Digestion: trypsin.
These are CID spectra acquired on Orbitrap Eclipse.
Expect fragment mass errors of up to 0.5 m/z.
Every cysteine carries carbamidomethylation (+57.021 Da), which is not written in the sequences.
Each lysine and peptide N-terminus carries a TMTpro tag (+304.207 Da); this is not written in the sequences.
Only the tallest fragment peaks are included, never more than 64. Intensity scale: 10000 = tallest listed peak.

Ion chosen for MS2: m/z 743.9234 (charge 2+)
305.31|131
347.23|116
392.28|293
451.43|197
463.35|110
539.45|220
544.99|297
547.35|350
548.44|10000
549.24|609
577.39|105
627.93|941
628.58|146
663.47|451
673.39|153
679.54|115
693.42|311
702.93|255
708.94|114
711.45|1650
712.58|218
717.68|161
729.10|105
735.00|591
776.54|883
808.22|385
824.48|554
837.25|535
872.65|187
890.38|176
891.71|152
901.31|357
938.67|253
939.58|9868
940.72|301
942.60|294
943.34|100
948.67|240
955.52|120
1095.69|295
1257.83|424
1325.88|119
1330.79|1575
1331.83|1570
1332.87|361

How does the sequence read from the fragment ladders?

Taking the precursor at m/z 743.9234 with its charge of 2+, we get a neutral mass of 1485.832 Da.

y ions in order from the C-terminus, measured from water plus a proton (19.018):
y1 451.43: +432.41 = K(+304.21)
y2 548.44: +97.01 = P
y3 663.47: +115.03 = D
y4 776.54: +113.07 = L/I
y6 948.67: +172.13 = a mass that would fit A + T, or D + G
y7 1095.69: +147.02 = F
Between the last y ion and the whole peptide (MH+): 391.15 = S with the terminal +304.21

Reading the b ions from the N-terminus, with a proton (1.007) as the start:
b1 392.28: +391.27 = S with the terminal +304.21
b2 539.45: +147.17 = F
b4 711.45: +172.00 = a mass that would fit A + T, or D + G
b5 824.48: +113.03 = L/I
b6 939.58: +115.10 = D
Difference between MH+ less water and the last b ion: 529.25 = a mass that would fit K(+304.21) + P

That gives SF<gap 172.00>LDPK; these steps do not settle the rest. Mass does not tell L from I, so L stands for either.

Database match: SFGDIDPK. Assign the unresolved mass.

Gap 172.00 -> GD (172.048)
Calculated mass 1485.832 Da; observed 1485.832 Da.

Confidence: 99%
Matched peaks: 548.44 y2, 939.58 b6, 711.45 b4, 776.54 y4, 549.24 y2 isotope, 735.00 prec-H2O++, 824.48 b5, 663.47 y3, 693.42 b4-H2O, 940.72 b6 isotope, 1095.69 y7, 392.28 b1, 948.67 y6, 539.45 b2, 712.58 b4 isotope, 451.43 y1